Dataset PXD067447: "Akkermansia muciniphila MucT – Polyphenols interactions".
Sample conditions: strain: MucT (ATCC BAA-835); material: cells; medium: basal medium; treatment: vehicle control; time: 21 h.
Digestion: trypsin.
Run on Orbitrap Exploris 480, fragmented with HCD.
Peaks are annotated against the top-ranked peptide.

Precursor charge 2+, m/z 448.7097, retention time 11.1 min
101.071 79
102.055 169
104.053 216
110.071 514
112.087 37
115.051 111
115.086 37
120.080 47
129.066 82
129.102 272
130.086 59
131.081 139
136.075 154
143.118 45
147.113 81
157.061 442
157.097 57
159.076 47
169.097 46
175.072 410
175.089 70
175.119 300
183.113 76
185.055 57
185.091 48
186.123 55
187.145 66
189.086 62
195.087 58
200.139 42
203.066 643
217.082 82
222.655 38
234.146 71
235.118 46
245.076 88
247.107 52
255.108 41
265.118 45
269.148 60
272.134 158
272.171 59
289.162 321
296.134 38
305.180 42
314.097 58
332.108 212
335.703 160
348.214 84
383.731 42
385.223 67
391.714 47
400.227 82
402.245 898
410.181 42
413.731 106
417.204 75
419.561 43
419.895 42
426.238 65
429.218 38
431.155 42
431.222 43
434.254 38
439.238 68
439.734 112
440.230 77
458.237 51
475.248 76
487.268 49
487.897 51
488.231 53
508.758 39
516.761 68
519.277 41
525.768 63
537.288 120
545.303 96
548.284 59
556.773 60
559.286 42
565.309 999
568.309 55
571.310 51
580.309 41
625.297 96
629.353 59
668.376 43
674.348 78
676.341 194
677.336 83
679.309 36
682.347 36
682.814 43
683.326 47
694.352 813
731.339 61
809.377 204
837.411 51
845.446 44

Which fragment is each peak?
175.119 y1 +R
289.162 y2 +N
402.245 y3 +I
565.309 y4 +Y
694.352 y5 +E
809.377 y6 +D
203.066 b2 +SD
332.108 b3 +E
272.134 y2-NH3
385.223 y3-NH3
548.284 y4-NH3
676.341 y5-H2O
185.055 b2-H2O
314.097 b3-H2O
175.072 a2
217.082 int(DE-CO)
245.076 int(DE)
102.055 E immonium
112.087 R-NH3 immonium
136.075 Y immonium

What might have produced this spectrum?
* SDEYINR [confident]
Further peaks fit a co-eluting peptide: MAGAPDHFQYHHQPR/4 at m/z 448.71, with y2 272.171, y3 400.227, y4 537.288, y5 674.348, y6 837.411